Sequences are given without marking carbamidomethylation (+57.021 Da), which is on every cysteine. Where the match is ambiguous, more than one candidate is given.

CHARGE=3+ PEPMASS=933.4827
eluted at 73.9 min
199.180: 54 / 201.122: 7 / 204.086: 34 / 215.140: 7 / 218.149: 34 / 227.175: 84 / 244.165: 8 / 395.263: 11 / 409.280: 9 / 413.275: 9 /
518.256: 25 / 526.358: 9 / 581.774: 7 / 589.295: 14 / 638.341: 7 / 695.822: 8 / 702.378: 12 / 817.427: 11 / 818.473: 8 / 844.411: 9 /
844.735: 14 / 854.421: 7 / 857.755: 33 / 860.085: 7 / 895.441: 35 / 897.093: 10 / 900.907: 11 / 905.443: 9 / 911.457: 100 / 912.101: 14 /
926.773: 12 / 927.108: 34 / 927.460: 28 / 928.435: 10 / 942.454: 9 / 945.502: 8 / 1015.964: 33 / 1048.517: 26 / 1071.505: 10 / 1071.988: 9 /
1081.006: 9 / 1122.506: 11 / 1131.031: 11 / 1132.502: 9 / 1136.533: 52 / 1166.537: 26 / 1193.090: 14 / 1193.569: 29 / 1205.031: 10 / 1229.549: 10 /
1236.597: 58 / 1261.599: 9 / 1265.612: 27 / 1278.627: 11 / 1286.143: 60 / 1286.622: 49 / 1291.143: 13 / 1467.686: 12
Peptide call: ILVSLLQANRNEGDDVDKDLAGQDAK isolated at M+1
Reliability: 90%
Mods: none; Calculated monoisotopic mass: 2796.4254 Da; Intensity explained: 48%; Bond coverage: 10 of 25; Species: Homo sapiens; Order not fixed by the main ion series: L6-Q7, A8-D17, K18-D19, G22-D24, A25-K26
Fragment ions:
  218.149 y2
  518.256 y5
  589.295 y6
  702.378 y7
  945.502 y9
  1015.964 y19 2+
  1136.533 y21 2+
  1193.090 y22 2+
  1236.597 y23 2+
  1286.143 y24 2+
  857.755 y24 3+
  227.175 b2
  413.275 b4
  526.358 b5
  1048.517 b19 2+
  201.122 y2-NH3
  1071.505 y20-NH3 2+
  395.263 b4-H2O
  199.180 a2
  927.460 parent-NH3 3+

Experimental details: The specimen is from Homo sapiens. Recorded for this sample: material: colon mucosal biopsy (sigmoid colon); clinical group: healthy; treatment: snap frozen; time: 0 min before stabilization; method: label-free nanoLC-MS/MS, Q Exactive Plus, positive HCD. Digestion was done with trypsin. Fragment ions were generated by HCD.